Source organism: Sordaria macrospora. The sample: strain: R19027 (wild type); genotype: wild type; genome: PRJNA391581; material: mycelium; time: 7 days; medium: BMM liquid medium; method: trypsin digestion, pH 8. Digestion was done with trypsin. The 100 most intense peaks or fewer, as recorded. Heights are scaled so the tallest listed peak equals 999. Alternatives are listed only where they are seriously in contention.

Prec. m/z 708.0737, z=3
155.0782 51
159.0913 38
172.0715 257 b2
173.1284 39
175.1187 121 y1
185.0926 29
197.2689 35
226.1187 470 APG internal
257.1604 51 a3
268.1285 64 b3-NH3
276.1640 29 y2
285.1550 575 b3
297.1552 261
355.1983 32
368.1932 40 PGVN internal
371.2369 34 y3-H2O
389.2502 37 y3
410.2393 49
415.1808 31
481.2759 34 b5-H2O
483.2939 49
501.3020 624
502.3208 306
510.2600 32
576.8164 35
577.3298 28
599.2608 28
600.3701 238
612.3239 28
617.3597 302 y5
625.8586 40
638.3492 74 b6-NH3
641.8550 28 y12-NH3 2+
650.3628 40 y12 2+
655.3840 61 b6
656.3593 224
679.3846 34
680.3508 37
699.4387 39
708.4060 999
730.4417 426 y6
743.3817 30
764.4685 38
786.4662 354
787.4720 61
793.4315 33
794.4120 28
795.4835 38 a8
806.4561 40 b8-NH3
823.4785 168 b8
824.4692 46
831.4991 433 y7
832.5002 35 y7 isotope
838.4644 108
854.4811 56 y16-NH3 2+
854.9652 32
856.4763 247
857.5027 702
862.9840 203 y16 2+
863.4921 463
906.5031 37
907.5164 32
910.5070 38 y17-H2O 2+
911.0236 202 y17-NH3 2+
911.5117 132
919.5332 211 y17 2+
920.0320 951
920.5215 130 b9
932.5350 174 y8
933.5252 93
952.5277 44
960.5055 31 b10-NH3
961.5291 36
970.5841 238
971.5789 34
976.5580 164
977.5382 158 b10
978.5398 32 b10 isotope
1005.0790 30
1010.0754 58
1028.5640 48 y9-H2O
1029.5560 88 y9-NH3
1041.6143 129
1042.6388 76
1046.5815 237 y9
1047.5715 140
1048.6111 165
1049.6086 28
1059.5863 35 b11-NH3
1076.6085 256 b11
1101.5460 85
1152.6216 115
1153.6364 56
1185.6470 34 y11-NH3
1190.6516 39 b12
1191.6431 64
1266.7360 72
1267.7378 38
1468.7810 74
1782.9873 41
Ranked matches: {"NGLITRPAPGVNTTLDLLTR": "99%"}
PTMs: none
Theoretical neutral mass: 2121.1906 Da
Mass error: +4.1 ppm
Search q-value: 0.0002
Species: Sordaria macrospora
Measured neutral mass: 2121.199 Da
Order taken from the database: N1-G2, T5-R6, P7-A8, D16-L17
Likely co-fragmented peptide: TVKPTESIPQAIASVVPGTVK, charge 3, m/z 708.07; its peaks: y5 501.30, y6 600.37, b6 656.36, y7 699.44, y8 786.47, b8 856.48, y9 857.50, y10 970.58, b11 1152.62, y13 1266.74